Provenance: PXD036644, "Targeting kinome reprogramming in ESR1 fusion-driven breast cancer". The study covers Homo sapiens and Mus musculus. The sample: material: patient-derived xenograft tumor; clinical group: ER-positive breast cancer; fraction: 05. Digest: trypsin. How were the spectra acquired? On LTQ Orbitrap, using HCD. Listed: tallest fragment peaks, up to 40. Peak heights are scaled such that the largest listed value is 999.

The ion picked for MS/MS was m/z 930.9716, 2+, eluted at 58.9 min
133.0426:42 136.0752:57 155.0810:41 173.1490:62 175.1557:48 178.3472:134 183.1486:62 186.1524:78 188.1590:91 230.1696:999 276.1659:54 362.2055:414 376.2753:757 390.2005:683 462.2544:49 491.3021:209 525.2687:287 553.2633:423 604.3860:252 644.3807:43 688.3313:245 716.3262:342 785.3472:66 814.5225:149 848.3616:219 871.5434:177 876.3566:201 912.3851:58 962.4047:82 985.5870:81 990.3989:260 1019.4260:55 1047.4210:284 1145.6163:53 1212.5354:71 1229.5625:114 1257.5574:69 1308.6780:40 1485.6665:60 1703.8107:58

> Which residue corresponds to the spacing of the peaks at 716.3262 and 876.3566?
The difference is 160.0304, which corresponds to cysteine (C) with carbamidomethylation, residue mass 160.0306.

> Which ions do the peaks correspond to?
ion	m/z
y1 +K[+229.1629]	376.2753
y2 +D	491.3021
y3 +L	604.3860
y5 +PI	814.5225
y6 +G	871.5434
y7 +N	985.5870
y8 +C[+57.0215]	1145.6163
y9 +Y	1308.6780
b1 +[+229.1629]-C[+57.0215]	390.2005
b2 +Y	553.2633
b3 +Y	716.3262
b4 +C[+57.0215]	876.3566
b5 +N	990.3989
b6 +G	1047.4210
b8 +PI	1257.5574
b10 +LD	1485.6665
a1	362.2055
a2	525.2687
a3	688.3313
a4	848.3616
a5	962.4047
a6	1019.4260
a8	1229.5625
int. GP	155.0810
imm(C(cam))	133.0426
imm(Y)	136.0752
intact tag	230.1696

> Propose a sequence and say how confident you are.
[+229.1629]-C[+57.0215]YYC[+57.0215]NGPILDK[+229.1629]
Estimated confidence: 0.99

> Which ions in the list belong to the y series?
y1, y2, y3, y5, y6, y7, y8 and y9.